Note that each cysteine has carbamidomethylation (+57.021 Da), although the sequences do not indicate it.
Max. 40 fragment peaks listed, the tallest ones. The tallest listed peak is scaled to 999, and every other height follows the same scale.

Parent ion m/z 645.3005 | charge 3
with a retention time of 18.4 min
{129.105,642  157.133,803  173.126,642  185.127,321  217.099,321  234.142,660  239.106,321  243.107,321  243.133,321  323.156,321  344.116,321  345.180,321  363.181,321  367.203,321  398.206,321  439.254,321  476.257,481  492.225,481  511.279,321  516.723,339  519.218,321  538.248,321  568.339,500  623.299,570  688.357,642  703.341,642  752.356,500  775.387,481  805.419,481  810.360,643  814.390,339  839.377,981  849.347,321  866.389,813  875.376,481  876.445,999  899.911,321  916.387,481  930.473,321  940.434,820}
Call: ALGGKM(+15.99)EYQTSEM(+15.99)LESK (prob. 99%)
Formula: C80H132N20O31S2; Theoretical neutral mass: 1932.8809 Da; Share of listed intensity explained: 38%; Backbone bonds with an ion: 8 of 16; Neutral mass: 1932.880 Da
Peak assignments: 839.377 -> y7 | 940.434 -> y8 | 866.389 -> y15-H2O 2+ | 157.133 -> a2 | 234.142 -> y2 | 703.341 -> b7 | 623.299 -> y5 | 752.356 -> y6 | 875.376 -> y15 2+ | 185.127 -> b2 | 345.180 -> y3-H2O | 363.181 -> y3

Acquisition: The sample was taken from Cyprinus carpio. Conditions of this sample: material: skin mucus; treatment: non-exposed control; group: non-exposed control. Proteins were proteolysed with trypsin. Recorded on TripleTOF 5600.